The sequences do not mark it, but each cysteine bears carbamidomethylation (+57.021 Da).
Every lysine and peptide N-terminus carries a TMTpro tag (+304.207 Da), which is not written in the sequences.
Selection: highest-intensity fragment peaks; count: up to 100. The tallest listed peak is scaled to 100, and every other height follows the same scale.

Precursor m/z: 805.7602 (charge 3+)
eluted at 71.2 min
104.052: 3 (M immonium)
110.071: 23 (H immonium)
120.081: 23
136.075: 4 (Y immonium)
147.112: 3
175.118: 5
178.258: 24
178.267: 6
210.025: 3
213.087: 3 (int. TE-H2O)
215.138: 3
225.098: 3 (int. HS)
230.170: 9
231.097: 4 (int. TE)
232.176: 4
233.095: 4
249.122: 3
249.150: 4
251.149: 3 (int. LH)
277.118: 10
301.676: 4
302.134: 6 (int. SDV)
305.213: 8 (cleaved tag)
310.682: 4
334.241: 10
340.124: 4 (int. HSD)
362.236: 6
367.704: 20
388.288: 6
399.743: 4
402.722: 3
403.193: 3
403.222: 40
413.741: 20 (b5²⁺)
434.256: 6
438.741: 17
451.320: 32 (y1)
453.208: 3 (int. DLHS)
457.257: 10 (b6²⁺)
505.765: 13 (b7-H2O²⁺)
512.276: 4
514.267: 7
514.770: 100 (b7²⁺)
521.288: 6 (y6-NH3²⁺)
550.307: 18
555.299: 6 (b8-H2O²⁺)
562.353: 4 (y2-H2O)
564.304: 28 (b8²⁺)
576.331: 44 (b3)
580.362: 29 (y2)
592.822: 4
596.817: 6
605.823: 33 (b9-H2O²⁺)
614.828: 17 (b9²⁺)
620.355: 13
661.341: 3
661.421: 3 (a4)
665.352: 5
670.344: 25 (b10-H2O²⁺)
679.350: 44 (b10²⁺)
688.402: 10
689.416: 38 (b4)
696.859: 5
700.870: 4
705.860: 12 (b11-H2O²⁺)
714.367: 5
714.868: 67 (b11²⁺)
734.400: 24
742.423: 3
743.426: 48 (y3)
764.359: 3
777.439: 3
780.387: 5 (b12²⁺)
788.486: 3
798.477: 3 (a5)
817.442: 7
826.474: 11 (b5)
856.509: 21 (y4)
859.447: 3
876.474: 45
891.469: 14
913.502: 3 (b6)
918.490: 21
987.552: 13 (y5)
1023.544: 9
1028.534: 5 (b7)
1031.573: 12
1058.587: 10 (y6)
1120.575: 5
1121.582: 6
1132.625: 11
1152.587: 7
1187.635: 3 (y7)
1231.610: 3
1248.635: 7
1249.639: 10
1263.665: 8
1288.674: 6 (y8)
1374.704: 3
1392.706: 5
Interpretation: VGDLHSDVTEAMLYEK
Certainty: firm
Modified residues: only the fixed ones
Explained intensity: 58%
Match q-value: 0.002
Source protein: Polyadenylate-binding protein (Pabpc4, Q6PHQ9)
Species: Mus musculus
Measured neutral mass: 2414.259 Da
Peptide ends: one end was not made by the enzyme
Stretches of unproven order: V1-D3

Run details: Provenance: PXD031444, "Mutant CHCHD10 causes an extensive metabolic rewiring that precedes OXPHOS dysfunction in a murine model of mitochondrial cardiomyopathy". The sample was prepared from Mus musculus. Experimental condition: material: heart. enzyme=trypsin. Fragment spectra were generated by HCD and measured on Orbitrap Fusion Lumos.